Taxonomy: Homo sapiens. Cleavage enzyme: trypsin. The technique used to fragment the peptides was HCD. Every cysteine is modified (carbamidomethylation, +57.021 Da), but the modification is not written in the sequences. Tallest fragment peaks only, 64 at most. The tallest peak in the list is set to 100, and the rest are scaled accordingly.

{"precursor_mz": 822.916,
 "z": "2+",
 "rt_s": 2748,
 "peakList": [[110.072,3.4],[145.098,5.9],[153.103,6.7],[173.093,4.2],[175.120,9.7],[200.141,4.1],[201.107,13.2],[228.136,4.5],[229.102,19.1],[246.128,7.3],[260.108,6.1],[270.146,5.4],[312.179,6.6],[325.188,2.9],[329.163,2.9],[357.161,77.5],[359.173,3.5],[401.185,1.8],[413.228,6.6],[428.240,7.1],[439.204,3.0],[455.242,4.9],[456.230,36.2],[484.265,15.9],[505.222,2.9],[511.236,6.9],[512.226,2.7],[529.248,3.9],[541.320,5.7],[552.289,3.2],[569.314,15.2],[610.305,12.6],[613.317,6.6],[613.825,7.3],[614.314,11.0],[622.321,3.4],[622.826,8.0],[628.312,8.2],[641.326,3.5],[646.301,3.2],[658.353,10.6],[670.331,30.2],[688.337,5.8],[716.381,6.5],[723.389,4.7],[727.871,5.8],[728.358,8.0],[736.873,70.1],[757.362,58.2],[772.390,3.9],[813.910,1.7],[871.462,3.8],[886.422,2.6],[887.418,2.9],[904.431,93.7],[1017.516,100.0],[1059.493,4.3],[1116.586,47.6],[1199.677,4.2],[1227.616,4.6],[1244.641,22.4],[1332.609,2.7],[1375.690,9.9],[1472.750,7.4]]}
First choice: TAPMQVLFSGEATHR
Est. probability: 99%
Modifications: none
Matched intensity: 89%
Bond coverage: 13 of 14
Source protein: Spermine oxidase (SMOX, Q9NWM0)
Protein's organism: Homo sapiens
Assigned peaks:
175.120 y1+
312.179 y2+
413.228 y3+
484.265 y4+
670.331 y6+
757.362 y7+
904.431 y8+
1017.516 y9+
1116.586 y10+
1244.641 y11+
622.826 y11++
1375.690 y12+
1472.750 y13+
736.873 y13++
772.390 y14++
173.093 b2+
270.146 b3+
401.185 b4+
529.248 b5+
628.312 b6+
886.422 y8-H2O+
1227.616 y11-NH3+
613.825 y11-H2O++
614.314 y11-NH3++
727.871 y13-H2O++
728.358 y13-NH3++
511.236 b5-H2O+
610.305 b6-H2O+
723.389 b7-H2O+
145.098 a2+
813.910 precursor-H2O++
200.141 int(QV-CO)
201.107 int(PM-CO)
228.136 int(QV)
229.102 int(PM)
260.108 int(MQ)
357.161 int(PMQ)
359.173 int(MQV)
456.230 int(PMQV)
569.314 int(PMQVL)
716.381 int(PMQVLF)
110.072 imm(H)
887.418 y8-H2O+ isotope